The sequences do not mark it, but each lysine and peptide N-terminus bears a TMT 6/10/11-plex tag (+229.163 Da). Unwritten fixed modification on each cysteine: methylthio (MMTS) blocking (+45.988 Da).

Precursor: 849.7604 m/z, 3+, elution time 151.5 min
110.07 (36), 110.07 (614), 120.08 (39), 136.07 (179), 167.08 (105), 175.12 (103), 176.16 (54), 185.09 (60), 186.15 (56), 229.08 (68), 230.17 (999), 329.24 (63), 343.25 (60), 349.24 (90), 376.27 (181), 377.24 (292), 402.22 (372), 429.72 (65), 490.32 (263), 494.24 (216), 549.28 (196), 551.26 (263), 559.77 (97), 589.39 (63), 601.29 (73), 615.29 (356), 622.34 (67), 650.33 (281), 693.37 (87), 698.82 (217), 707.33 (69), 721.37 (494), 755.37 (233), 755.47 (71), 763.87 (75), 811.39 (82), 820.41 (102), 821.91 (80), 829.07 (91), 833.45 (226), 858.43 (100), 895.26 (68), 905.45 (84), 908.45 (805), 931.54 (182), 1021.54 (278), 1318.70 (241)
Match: GDFTAHENQPSLLPTGCQK - near certain
Modified residues: only the fixed ones | Molecular formula: C104[13C]8H177N27[15N]2O34S2 | Calculated monoisotopic mass: 2546.2663 Da | Error: -2.7 ppm | Share of listed intensity explained: 70% | Backbone bonds with an ion: 13 of 18 | Protein: Torsin-1A-interacting protein 1 (Tor1aip1, Q5PQX1) | Species: Rattus norvegicus | Observed mass: 2546.259 Da | Order not fixed by the main ion series: G1-D2, P10-S11, T15-Q18
Fragment ions: 110.07 imm(H) | 120.08 imm(F) | 167.08 internal PS-18 | 185.09 internal PS | 230.17 intact tag | 376.27 y1 | 402.22 b2 | 429.72 b6(2+) | 494.24 b7(2+) | 549.28 b3 | 551.26 b8(2+) | 615.29 b9(2+) | 622.34 a4 | 650.33 b4 | 693.37 a5 | 707.33 b11(2+) | 721.37 b5 | 763.87 b12(2+) | 811.39 y5 | 820.41 b13(2+) | 858.43 b6 | 905.45 y14-17(2+) | 908.45 y6 | 1021.54 y7 | 1318.70 y10

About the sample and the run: The study covers Mus musculus and Rattus norvegicus. Digestion protease: trypsin. Acquired on Q Exactive HF.